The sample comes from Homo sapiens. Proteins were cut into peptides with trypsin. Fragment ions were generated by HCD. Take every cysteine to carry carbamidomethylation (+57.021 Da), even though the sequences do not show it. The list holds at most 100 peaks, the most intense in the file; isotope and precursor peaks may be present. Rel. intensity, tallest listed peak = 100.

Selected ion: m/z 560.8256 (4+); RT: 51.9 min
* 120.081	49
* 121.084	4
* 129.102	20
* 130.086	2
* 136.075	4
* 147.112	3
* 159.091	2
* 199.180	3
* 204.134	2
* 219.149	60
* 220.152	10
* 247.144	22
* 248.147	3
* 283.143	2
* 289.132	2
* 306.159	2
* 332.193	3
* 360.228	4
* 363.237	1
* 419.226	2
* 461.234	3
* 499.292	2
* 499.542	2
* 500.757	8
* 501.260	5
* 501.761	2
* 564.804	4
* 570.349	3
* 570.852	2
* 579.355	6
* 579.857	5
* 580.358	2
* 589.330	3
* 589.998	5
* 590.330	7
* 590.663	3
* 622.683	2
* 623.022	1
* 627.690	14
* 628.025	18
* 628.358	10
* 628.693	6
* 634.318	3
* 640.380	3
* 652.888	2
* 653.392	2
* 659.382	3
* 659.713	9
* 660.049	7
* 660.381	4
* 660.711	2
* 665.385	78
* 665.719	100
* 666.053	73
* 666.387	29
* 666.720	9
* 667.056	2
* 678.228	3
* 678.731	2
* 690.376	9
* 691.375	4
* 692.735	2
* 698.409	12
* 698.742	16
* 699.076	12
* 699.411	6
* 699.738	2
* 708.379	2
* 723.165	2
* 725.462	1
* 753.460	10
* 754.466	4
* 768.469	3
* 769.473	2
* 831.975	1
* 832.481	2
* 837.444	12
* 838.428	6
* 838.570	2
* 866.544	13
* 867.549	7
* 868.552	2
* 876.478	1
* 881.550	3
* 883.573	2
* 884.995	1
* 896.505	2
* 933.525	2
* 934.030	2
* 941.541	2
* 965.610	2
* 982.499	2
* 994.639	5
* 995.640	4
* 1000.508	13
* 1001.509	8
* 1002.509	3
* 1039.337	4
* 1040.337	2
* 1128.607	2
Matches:
1. FVLLAREGLLKYFTKEQGK, 99%
Modified residues: none; Formula: C106H170N26O27; Mass error: +0.2 ppm; Share of listed intensity explained: 79%; Backbone bonds with an ion: 13 of 18; Protein match: Arf-GAP with dual PH domain-containing protein 2 (ADAP2, Q9NPF8); Location: 154-172; Measured neutral mass: 2239.273 Da; Order not shown by the fragments: A5-L10
Fragment annotation: immonium F at 120.081; immonium F M+1 at 121.084; y1-H2O at 129.102; y1-NH3 at 130.086; immonium Y at 136.075; y1 at 147.112; y2 at 204.134; a2 at 219.149; a2 M+1 at 220.152; b2 at 247.144; b2 M+1 at 248.147; y3 at 332.193; b3 at 360.228; y7 2+ at 419.226; y4 at 461.234; y17 4+ at 499.292; y17 4+ M+1 at 499.542; y8 2+ at 500.757; y8 2+ M+1 at 501.260; y8 2+ M+2 at 501.761; y9 2+ at 564.804; y5 at 589.330; y15 3+ at 589.998; y15 3+ M+1 at 590.330; y15 3+ M+2 at 590.663; y16 3+ at 627.690; y16 3+ M+1 at 628.025; y16 3+ M+2 at 628.358; y16 3+ M+3 at 628.693; y17 3+ at 665.385; y17 3+ M+1 at 665.719; y17 3+ M+2 at 666.053; y17 3+ M+3 at 666.387; y6 at 690.376; y6 M+1 at 691.375; y18 3+ at 698.409; y18 3+ M+1 at 698.742; y18 3+ M+2 at 699.076; y18 3+ M+3 at 699.411; y7 at 837.444; y8-H2O at 982.499; y8 at 1000.508; y8 M+1 at 1001.509; y8 M+2 at 1002.509; y9 at 1128.607